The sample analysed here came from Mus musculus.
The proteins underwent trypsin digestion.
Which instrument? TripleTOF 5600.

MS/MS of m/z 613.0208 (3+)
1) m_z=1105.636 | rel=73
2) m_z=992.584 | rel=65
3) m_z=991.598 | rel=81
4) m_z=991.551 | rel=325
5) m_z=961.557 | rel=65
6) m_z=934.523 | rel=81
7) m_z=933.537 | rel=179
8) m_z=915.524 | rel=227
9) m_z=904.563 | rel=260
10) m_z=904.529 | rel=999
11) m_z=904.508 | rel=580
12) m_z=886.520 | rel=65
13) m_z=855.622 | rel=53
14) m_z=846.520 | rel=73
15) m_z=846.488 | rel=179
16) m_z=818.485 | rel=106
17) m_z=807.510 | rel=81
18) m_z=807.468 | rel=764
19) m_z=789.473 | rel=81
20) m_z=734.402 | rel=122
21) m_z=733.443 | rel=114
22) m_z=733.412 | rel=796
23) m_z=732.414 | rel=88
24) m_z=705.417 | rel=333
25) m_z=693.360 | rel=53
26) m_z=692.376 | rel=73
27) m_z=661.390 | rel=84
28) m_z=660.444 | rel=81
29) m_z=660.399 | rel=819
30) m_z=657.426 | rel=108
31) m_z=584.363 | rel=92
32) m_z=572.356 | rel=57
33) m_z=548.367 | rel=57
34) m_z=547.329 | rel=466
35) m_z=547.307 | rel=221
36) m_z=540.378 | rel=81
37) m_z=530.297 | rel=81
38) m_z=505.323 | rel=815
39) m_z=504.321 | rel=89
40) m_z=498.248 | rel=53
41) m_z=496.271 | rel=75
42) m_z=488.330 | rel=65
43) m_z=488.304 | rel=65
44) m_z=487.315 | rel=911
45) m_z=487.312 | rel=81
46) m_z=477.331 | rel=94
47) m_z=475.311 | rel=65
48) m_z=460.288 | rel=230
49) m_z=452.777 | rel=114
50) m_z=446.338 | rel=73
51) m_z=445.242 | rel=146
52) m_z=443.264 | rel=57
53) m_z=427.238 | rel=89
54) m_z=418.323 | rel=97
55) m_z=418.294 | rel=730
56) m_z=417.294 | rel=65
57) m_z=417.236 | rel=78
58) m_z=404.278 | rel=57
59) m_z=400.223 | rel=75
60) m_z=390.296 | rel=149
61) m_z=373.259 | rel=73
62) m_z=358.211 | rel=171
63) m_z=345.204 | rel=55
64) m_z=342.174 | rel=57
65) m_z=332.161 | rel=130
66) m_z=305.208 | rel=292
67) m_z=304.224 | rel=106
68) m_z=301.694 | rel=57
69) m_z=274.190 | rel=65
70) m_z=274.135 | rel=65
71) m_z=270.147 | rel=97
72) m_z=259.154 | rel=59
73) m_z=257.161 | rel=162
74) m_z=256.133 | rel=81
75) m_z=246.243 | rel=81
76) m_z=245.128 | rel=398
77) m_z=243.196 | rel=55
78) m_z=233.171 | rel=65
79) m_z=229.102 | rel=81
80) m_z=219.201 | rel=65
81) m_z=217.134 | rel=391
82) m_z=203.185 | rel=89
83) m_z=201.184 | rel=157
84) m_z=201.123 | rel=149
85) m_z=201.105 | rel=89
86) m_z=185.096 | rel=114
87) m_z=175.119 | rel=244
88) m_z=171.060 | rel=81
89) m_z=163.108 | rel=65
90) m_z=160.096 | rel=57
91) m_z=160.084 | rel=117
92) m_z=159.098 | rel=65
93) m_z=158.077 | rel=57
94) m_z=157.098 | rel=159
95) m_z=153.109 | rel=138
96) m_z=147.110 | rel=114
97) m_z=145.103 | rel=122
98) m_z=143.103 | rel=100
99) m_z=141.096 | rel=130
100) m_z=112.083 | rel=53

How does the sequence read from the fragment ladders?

The precursor m/z of 613.0208 at charge 3+ translates to a neutral mass of 1836.041 Da.

y ladder from the C-terminus, baseline water + proton = 19.018:
y1 175.119: +156.101 = R
y2 274.190: +99.071 = V
y3 373.259: +99.069 = V
y4 460.288: +87.029 = S
y5 547.329: +87.041 = S
y6 660.399: +113.070 = L/I
y7 807.468: +147.069 = F
y8 904.529: +97.061 = P
y9 991.551: +87.022 = S
From the last y ion to the whole peptide (MH+): 845.50 = a gap that this step does not resolve

In the b series, reading runs from the N-terminus and begins at a proton (1.007):
b1 418.294: +417.287 = L/I with the terminal +304.21
b2 505.323: +87.029 = S
b4 733.412: +228.089 = a mass that would fit M + P, or N + N
b6 933.537: +200.125 = a mass that would fit L/I + S, or T + V

The complement of y 991.551 lies 113.09 from b 733.412: L/I

Combined: [iTRAQ8plex]-LS[228.089]LSPFLSSVVR. These steps give only the mass of each gap. Read L as L or I.

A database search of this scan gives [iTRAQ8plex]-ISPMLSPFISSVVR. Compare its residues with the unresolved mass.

Gap 228.089 -> PM (228.093)
Calculated mass 1836.049 Da; observed 1836.041 Da.

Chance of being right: 99%
Peak identities: 175.119 [y1]; 201.105 [internal-PM-CO]; 201.123 [internal-LS]; 217.134 [internal-PF-CO]; 229.102 [internal-PM]; 245.128 [internal-PF]; 257.161 [y2-NH3]; 274.190 [y2]; 332.161 [internal-MLS]; 358.211 [internal-PFI]; 373.259 [y3]; 390.296 [a1]; 418.294 [b1]; 443.264 [y4-NH3]; 445.242 [internal-LSPF]; 460.288 [y4]; 477.331 [a2]; 487.315 [b2-H2O]; 505.323 [b2]; 530.297 [y5-NH3]; 547.329 [y5]; 584.363 [b3-H2O]; 660.399 [y6]; 733.412 [b4]; 789.473 [y7-H2O]; 807.468 [y7]; 846.520 [b5]; 886.520 [y8-H2O]; 904.529 [y8]; 915.524 [b6-H2O]; 933.537 [b6]; 991.551 [y9]